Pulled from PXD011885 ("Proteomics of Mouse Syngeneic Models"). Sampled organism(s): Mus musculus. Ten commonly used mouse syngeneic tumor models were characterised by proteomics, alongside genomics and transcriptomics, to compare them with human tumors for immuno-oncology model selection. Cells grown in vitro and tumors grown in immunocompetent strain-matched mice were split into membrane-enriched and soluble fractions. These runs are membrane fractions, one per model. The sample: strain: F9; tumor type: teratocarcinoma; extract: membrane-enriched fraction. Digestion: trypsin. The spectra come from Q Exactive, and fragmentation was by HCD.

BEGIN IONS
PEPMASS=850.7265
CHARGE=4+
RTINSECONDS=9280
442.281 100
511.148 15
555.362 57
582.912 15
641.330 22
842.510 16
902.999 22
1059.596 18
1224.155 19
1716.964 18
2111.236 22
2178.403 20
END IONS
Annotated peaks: 442.281 is y4 | 555.362 is y5 | 842.510 is y8 | 641.330 is b7
Peptide: ASSPQVAPQSLNTALLQTLTHLGDISTVLGPLR at M+1 (toss-up, 60%)